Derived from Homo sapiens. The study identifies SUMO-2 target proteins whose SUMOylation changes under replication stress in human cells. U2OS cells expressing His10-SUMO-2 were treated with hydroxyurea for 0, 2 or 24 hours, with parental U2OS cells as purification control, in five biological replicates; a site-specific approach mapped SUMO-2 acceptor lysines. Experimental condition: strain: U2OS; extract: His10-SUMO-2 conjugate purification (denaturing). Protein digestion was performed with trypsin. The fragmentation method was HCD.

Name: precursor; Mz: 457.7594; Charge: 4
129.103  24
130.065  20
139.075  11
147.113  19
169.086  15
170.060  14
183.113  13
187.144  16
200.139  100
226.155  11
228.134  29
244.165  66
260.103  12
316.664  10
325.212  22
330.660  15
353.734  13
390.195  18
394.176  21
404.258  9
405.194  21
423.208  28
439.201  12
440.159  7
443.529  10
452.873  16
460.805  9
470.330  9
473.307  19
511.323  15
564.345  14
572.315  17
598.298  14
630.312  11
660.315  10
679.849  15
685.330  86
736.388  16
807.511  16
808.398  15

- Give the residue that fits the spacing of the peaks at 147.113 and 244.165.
  They sit 97.052 apart, and that matches proline (P) (residue mass 97.053).

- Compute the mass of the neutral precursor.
  First m/z − 1.00728, then × 4: 1827.008 Da.

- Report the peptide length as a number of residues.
  A total of 15 residues.

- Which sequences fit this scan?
  1. LM(ox)RNEFTITHVLIPK (confident, 99%)

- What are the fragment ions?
  147.113 -> y1; 244.165 -> y2; 470.330 -> y4; 353.734 -> y6^2+; 807.511 -> y7; 404.258 -> y7^2+; 460.805 -> y8^2+; 511.323 -> y9^2+; 572.315 -> y14^3+; 660.315 -> b5; 330.660 -> b5^2+; 630.312 -> b10^2+; 679.849 -> b11^2+; 736.388 -> b12^2+; 129.103 -> y1-H2O; 226.155 -> y2-H2O

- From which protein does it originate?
  STAM-binding protein (STAMBP, O95630), residues 289 to 303.